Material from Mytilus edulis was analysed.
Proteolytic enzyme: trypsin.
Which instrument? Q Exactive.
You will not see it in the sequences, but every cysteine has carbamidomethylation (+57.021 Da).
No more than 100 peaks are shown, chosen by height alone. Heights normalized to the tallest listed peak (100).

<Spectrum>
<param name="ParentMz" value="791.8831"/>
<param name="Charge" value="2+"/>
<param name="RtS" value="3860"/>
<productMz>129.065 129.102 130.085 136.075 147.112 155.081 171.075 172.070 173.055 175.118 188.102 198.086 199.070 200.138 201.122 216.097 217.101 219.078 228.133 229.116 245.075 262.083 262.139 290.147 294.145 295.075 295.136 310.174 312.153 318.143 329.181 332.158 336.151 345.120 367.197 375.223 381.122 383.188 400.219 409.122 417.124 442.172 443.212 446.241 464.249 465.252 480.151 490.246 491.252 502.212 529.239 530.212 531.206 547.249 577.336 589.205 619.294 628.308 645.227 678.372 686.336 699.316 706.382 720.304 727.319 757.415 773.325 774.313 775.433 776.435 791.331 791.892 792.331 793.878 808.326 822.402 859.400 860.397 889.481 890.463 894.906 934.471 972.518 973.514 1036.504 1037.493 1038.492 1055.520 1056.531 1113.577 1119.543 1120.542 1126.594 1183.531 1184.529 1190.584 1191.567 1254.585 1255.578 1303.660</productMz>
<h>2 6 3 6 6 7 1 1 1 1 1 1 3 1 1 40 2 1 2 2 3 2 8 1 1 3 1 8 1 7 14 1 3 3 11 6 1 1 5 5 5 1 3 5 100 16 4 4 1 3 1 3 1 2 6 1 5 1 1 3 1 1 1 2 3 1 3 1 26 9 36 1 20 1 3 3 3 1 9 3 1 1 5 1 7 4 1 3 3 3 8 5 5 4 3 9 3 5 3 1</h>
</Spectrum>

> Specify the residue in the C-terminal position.
Lysine, written K.

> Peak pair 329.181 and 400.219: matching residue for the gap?
Spacing 71.038 -> alanine (A), residue mass 71.037.

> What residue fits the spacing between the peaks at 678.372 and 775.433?
Subtraction gives 97.061, which matches the residue mass of proline (P) (97.053).

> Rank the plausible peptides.
TNLAM[Oxidation]M[Oxidation]NPTLPGYK
Assignment confidence: 0.99

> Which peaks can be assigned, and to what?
{"129.102": "y1-H2O", "130.085": "y1-NH3", "136.075": "imm. Y", "147.112": "y1", "155.081": "int PG", "188.102": "a2", "198.086": "b2-H2O", "199.070": "b2-NH3", "200.138": "int NL-CO", "216.097": "b2", "217.101": "b2 M+1", "219.078": "int AM[Oxidation]", "228.133": "int NL", "262.083": "int M[Oxidation]N", "295.075": "int M[Oxidation]M[Oxidation]", "310.174": "y2", "312.153": "b3-NH3", "318.143": "int PGY", "329.181": "b3", "367.197": "y3", "383.188": "b4-NH3", "400.219": "b4", "409.122": "int M[Oxidation]M[Oxidation]N", "446.241": "y4-H2O", "464.249": "y4", "465.252": "y4 M+1", "529.239": "b5-H2O", "547.249": "b5", "577.336": "y5", "678.372": "y6", "757.415": "y7-H2O", "775.433": "y7", "776.435": "y7 M+1", "808.326": "b7", "889.481": "y8", "972.518": "y9-CH4SO", "973.514": "y9-CH4SO M+1", "1036.504": "y9", "1055.520": "b10-CH4SO", "1056.531": "b10-CH4SO M+1", "1119.543": "y10-CH4SO", "1120.542": "y10-CH4SO M+1", "1183.531": "y10", "1184.529": "y10 M+1", "1190.584": "y11-CH4SO", "1254.585": "y11", "1255.578": "y11 M+1", "1303.660": "y12-CH4SO"}

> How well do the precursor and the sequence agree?
Against the calculated m/z of 791.8838, the error is -0.9 ppm.

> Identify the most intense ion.
That's y4 at m/z 464.249, in other words the last 4 residues (PGYK), charge 1+.

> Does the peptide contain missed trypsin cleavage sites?
None.